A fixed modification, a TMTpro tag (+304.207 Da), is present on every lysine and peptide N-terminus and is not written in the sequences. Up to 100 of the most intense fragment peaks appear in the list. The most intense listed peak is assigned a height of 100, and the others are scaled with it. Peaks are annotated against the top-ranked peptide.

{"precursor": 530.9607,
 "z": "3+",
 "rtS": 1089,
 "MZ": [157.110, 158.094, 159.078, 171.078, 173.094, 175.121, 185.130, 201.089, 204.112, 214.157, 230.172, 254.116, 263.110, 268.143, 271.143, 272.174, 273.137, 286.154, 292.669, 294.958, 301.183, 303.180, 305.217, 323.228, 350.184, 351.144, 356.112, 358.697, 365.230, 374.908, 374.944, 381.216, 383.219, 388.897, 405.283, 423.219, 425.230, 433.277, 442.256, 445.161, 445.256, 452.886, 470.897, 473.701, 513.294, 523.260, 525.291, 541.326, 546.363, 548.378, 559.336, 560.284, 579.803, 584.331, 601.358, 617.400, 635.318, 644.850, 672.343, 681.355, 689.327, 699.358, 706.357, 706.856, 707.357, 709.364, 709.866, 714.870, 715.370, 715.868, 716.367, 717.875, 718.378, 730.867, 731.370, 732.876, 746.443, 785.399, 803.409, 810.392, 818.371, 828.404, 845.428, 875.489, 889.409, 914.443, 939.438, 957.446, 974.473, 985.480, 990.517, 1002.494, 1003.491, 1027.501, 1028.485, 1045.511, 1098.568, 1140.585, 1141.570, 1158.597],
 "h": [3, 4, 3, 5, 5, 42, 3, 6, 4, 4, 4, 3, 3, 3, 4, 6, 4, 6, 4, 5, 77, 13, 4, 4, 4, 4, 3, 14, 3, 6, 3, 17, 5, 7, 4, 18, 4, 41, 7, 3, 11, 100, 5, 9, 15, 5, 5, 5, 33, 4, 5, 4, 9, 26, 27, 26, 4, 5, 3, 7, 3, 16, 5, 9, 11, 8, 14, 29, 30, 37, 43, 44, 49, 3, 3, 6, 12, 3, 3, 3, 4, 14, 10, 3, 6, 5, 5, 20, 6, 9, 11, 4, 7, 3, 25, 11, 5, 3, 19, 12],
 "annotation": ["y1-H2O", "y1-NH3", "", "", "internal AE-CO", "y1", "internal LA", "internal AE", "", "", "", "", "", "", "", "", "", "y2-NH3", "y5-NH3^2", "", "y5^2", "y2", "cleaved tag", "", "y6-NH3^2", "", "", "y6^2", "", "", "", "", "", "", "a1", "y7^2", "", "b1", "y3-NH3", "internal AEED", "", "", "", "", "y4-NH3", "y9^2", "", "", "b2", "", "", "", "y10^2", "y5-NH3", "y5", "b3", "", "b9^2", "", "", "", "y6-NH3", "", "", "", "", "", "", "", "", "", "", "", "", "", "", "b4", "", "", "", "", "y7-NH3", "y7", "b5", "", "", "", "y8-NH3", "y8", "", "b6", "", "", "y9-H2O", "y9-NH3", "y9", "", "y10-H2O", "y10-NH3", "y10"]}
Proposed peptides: {"QLAEEDAARQR": "very high, 99%"}
Precursor error: +9.8 ppm
Protein match: Plectin (Plec, Q9QXS1)
Location: 1963-1973
Measured neutral mass: 1589.860 Da

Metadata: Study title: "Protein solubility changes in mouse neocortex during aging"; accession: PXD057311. Species: Mus musculus. Conditions of this sample: run type: fraction series; material: neocortex; fraction: basic pH fraction 30. The protease used was trypsin. Which instrument and fragmentation? Orbitrap Exploris 480 and HCD.